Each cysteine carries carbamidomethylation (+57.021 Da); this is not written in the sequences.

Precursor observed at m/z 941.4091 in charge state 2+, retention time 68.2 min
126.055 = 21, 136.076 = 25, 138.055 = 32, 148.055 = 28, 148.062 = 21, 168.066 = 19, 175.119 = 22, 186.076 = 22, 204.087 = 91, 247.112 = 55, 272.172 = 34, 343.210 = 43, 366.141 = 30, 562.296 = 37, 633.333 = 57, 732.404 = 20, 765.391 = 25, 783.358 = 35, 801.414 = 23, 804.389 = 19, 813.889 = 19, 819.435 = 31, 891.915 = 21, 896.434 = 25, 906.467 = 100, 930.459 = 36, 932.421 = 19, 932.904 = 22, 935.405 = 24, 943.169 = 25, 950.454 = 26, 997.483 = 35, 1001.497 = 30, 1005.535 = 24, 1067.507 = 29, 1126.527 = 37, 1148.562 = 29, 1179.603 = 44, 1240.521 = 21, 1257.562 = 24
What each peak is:
ion	m/z
y1 +R	175.119
y6	765.391
y7 +M	896.434
y8 +T	997.483
y9 +E	1126.527
y10 +M	1257.562
prec-NH3++	932.904
imm. Y	136.076
Call: SAYDSTMETMNYAQ[Deamidated]IR, probability 60% / SAYDSTMETMN[Deamidated]YAQIR, probability 30%
The doubt is over which residue is modified.
Neutral mass: 1880.804 Da

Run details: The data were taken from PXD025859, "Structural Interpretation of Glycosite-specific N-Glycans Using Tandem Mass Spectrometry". Recorded for this sample: organism: Mus musculus; material: brain; treatment: sialidase. Protease: trypsin. These are HCD spectra acquired on Orbitrap Fusion Lumos.